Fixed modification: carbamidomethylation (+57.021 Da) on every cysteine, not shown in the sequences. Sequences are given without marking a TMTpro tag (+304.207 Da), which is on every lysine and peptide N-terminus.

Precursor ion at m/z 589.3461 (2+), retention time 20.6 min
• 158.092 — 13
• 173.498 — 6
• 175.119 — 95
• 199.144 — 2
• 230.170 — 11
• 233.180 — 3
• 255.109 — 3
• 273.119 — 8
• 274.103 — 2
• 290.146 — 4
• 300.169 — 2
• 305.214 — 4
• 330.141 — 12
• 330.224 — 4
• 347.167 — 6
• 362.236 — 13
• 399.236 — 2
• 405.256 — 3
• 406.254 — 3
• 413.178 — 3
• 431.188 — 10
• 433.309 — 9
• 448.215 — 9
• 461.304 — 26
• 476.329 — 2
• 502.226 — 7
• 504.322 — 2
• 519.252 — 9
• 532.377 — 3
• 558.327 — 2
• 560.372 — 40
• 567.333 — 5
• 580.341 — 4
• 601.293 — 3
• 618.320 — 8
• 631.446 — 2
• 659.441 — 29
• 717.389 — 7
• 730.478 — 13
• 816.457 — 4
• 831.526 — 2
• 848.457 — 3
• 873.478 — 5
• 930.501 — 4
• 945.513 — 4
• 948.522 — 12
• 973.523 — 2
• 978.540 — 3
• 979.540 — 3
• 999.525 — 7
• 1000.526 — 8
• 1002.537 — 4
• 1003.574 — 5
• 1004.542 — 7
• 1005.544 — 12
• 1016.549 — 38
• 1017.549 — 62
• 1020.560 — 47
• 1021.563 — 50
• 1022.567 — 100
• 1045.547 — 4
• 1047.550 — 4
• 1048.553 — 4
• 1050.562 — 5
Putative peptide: GVVVATGDR 99%
Mods: only the fixed ones
Formula: C44[13C]7H89N13[15N]2O16
Error: -0.9 ppm
Matched intensity: 44%
Bonds covered: 8 of 8
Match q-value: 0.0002
Peak assignments: 158.09: y1-NH3, 175.12: y1, 199.14: internal VV, 273.12: y2-NH3, 274.10: internal TGD, 290.15: y2, 305.21: whole tag, 330.14: y3-NH3, 347.17: y3, 362.24: b1, 431.19: y4-NH3, 433.31: a2, 448.22: y4, 461.30: b2, 502.23: y5-NH3, 519.25: y5, 532.38: a3, 560.37: b3, 580.34: precursor-H2O²⁺, 601.29: y6-NH3, 618.32: y6, 631.45: a4, 659.44: b4, 717.39: y7, 730.48: b5, 816.46: y8, 831.53: b6, 1003.57: b8

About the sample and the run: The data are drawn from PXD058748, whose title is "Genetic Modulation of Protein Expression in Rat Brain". The biological material was derived from Rattus norvegicus. Recorded for this sample: material: whole brain. Cleavage enzyme: trypsin. The instrument was Orbitrap Fusion, and the fragmentation method was HCD.